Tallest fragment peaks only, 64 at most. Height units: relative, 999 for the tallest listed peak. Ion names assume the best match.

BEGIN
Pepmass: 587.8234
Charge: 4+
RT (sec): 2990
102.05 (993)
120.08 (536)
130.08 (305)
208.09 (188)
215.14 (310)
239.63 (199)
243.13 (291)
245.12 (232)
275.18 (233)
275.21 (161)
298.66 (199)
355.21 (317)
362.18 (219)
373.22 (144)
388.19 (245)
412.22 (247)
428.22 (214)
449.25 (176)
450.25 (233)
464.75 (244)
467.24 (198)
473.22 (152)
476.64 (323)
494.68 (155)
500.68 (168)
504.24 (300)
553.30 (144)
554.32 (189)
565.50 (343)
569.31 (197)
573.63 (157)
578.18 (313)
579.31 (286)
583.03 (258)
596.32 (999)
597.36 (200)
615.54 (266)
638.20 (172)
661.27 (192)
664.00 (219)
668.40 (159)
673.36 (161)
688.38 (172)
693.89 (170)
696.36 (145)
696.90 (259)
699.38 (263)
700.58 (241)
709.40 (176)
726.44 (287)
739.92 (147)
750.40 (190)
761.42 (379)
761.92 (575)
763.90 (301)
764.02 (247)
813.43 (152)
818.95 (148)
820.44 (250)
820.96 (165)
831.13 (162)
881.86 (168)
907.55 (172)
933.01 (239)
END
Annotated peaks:
449.25: y3
596.32: y4
298.66: y4 2+
709.40: y5
355.21: y5 2+
696.90: y11 2+
761.42: y12 2+
933.01: y15 2+
699.38: b12 2+
763.90: b13 2+
820.44: b14 2+
688.38: y11-NH3 2+
467.24: b4-NH3
696.36: b6-H2O
102.05: E immonium
120.08: F immonium
761.92: y12 2+ isotope
Candidates, best first:
- LQLETEIEALKEELLFMKK(+43.01) | unlikely, 30%
- LQLETEIEALKEELLFMK(+43.01)K | unlikely, 10%
Neutral mass: 2347.264 Da

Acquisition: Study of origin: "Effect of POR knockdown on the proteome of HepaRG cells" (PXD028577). Source organism: Homo sapiens. Proteomic effects of CRISPR/Cas9-mediated POR knockdown in the human hepatic cell line HepaRG were studied. Two independent POR knockdown lines were compared with a vector control line using label-free LC-MS/MS, with three biological replicates each. Experimental condition: strain: HepaRG; material: differentiated HepaRG cells. The peptides come from proteins digested with trypsin. Spectra were acquired on 6550 iFunnel Q-TOF LC/MS.